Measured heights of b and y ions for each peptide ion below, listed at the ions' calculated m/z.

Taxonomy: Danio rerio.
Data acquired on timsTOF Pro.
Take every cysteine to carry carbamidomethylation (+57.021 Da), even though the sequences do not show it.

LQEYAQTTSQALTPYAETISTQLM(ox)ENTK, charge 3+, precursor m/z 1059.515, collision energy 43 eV
242.150[239] [b_2]
248.160[395] [y_2]
362.203[312] [y_3]
371.193[562] [b_3]
491.246[999] [y_4]
534.255[677] [y_9++]
534.256[677] [b_4]
590.798[458] [y_10++]
605.293[531] [b_5]
638.281[250] [y_5]
641.321[104] [y_11++]
705.843[572] [y_12++]
733.352[219] [b_6]
751.365[364] [y_6]
834.399[114] [b_7]
871.419[448] [y_15++]
879.424[437] [y_7]
921.943[468] [y_16++]
935.447[198] [b_8]
978.485[125] [y_17++]
980.472[406] [y_8]
1022.479[219] [b_9]
1067.504[395] [y_9]
1078.033[572] [y_19++]
1121.549[364] [y_20++]
1150.537[239] [b_10]
1172.073[229] [y_21++]
1180.588[323] [y_10]
1221.575[229] [b_11]
1222.597[208] [y_22++]
1334.659[94] [b_12]
1410.678[187] [y_12]
1435.706[250] [b_13]

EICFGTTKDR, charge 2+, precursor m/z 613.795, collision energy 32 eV
243.134[73] [b_2]
290.146[135] [y_2]
403.165[213] [b_3]
418.241[293] [y_3]
519.289[174] [y_4]
550.233[50] [b_4]
607.254[53] [b_5]
620.336[202] [y_5]
677.358[999] [y_6]
824.426[584] [y_7]
984.457[254] [y_8]
1097.541[50] [y_9]

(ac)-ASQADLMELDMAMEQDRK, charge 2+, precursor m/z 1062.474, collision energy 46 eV
303.214[612] [y_2]
329.146[500] [b_3]
400.183[999] [b_4]
418.241[571] [y_3]
515.210[846] [b_5]
546.299[520] [y_4]
628.294[958] [b_6]
675.342[387] [y_5]
759.334[377] [b_7]
806.383[112] [y_6]
877.420[479] [y_7]
888.377[92] [b_8]
1001.461[296] [b_9]
1008.460[112] [y_8]
1116.488[92] [b_10]
1123.487[224] [y_9]
1236.571[102] [y_10]
1365.614[112] [y_11]

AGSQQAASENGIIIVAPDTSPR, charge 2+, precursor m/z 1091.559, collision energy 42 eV
272.172[443] [y_2]
344.156[269] [b_4]
359.204[374] [y_3]
460.251[591] [y_4]
472.215[391] [b_5]
543.252[278] [b_6]
614.289[235] [b_7]
672.331[999] [y_6]
701.321[321] [b_8]
743.368[652] [y_7]
830.364[226] [b_9]
842.437[174] [y_8]
944.407[434] [b_10]
955.521[182] [y_9]
1001.428[209] [b_11]
1068.605[182] [y_10]
1114.512[78] [b_12]
1227.596[191] [b_13]
1238.710[78] [y_12]
1439.749[156] [b_15]

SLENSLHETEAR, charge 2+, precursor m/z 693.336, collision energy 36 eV
201.123[451] [b_2]
246.156[597] [y_2]
330.166[160] [b_3]
375.199[223] [y_3]
444.209[218] [b_4]
476.246[863] [y_4]
531.241[354] [b_5]
605.289[475] [y_5]
644.325[49] [b_6]
742.348[999] [y_6]
781.384[194] [b_7]
855.432[310] [y_7]
910.427[53] [b_8]
942.464[184] [y_8]
1056.507[49] [y_9]
1140.517[340] [b_10]
1185.549[116] [y_10]

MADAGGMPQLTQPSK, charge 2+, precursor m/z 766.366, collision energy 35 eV
203.085[336] [b_2]
234.145[172] [y_2]
318.112[999] [b_3]
331.198[483] [y_3]
389.149[213] [b_4]
446.170[287] [b_5]
459.256[360] [y_4]
503.192[696] [b_6]
560.304[254] [y_5]
634.232[516] [b_7]
673.388[106] [y_6]
731.285[106] [b_8]
801.446[205] [y_7]
859.344[106] [b_9]
898.499[573] [y_8]
972.428[450] [b_10]
1029.540[410] [y_9]
1073.475[74] [b_11]
1086.561[197] [y_10]
1143.583[311] [y_11]
1201.534[197] [b_12]
1214.620[74] [y_12]
1329.647[336] [y_13]

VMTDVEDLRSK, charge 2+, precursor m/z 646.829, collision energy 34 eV
231.116[115] [b_2]
234.145[115] [y_2]
332.164[182] [b_3]
390.246[215] [y_3]
447.191[240] [b_4]
503.330[999] [y_4]
546.259[52] [b_5]
618.357[406] [y_5]
675.302[103] [b_6]
747.400[685] [y_6]
790.329[126] [b_7]
846.468[189] [y_7]
903.413[20] [b_8]
961.495[27] [y_8]
1059.514[22] [b_9]
1062.543[211] [y_9]
1146.546[25] [b_10]
1193.583[27] [y_10]

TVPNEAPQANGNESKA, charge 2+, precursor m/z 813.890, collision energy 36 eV
305.182[416] [y_3]
434.225[194] [y_4]
541.262[555] [b_5]
548.267[125] [y_5]
605.289[638] [y_6]
612.299[500] [b_6]
709.352[999] [b_7]
719.332[708] [y_7]
790.369[347] [y_8]
918.428[125] [y_9]
1015.480[319] [y_10]
1086.517[361] [y_11]
1215.560[597] [y_12]
1322.597[139] [b_13]
1329.603[611] [y_13]
1426.656[430] [y_14]

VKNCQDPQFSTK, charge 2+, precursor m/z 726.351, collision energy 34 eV
335.193[759] [y_3]
342.214[839] [b_3]
482.261[759] [y_4]
502.244[799] [b_4]
610.320[240] [y_5]
630.303[519] [b_5]
707.372[959] [y_6]
745.330[999] [b_6]
822.399[420] [y_7]
950.458[500] [y_8]
1110.488[240] [y_9]
1224.531[779] [y_10]

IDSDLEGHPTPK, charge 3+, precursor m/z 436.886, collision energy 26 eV
244.166[999] [y_2]
316.150[182] [b_3]
318.677[377] [y_6++]
345.213[475] [y_3]
383.198[335] [y_7++]
431.177[238] [b_4]
439.740[475] [y_8++]
442.266[999] [y_4]
497.254[447] [y_9++]
540.770[384] [y_10++]
579.325[140] [y_5]
598.283[447] [y_11++]
636.346[713] [y_6]
765.389[280] [y_7]
878.473[91] [y_8]
993.500[196] [y_9]

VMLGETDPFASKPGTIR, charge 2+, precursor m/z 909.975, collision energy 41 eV
231.116[87] [b_2]
344.200[999] [b_3]
389.251[378] [y_3]
401.222[204] [b_4]
446.272[330] [y_4]
543.325[659] [y_5]
631.312[242] [b_6]
671.420[126] [y_6]
746.339[466] [b_7]
758.452[912] [y_7]
829.489[281] [y_8]
990.460[359] [b_9]
1061.497[262] [b_10]
1073.610[669] [y_10]
1148.529[87] [b_11]
1188.637[398] [y_11]
1475.749[349] [y_14]

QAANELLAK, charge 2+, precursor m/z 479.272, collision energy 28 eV
218.150[757] [y_2]
331.234[999] [y_3]
444.318[651] [y_4]
514.226[136] [b_5]
573.361[741] [y_5]
627.310[696] [b_6]
687.404[969] [y_6]
740.394[151] [b_7]
758.441[863] [y_7]
811.431[197] [b_8]
829.478[681] [y_8]